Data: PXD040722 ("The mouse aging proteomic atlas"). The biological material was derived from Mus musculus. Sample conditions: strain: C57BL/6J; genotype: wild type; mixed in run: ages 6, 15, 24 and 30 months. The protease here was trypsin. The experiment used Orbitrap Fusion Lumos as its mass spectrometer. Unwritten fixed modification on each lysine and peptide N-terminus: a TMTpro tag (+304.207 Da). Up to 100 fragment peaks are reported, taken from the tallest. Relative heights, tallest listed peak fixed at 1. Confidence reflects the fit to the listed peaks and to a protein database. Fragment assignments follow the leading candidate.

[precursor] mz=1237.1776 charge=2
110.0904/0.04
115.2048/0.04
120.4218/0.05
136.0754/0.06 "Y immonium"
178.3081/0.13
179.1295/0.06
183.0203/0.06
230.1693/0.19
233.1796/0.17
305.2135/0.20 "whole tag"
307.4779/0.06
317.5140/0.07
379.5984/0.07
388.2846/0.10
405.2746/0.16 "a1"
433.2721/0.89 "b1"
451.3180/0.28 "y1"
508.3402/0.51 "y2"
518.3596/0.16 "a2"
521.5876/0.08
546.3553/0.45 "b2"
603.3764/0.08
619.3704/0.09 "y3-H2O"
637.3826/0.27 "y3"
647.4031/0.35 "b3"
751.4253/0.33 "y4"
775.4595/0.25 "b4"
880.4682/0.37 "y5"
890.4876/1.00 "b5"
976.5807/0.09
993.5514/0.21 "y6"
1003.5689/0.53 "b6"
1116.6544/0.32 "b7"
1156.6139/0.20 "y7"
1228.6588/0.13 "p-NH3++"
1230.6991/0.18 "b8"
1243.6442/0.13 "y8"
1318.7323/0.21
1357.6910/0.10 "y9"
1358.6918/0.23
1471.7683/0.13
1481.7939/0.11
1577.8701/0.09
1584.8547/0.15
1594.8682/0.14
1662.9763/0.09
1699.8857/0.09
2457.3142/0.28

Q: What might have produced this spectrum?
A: QLTQDLLNSYIENEGK
Assignment confidence: firm

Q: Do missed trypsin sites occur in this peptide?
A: None were missed.

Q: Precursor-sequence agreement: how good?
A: Expected m/z 1237.1751; deviation +2.0 ppm.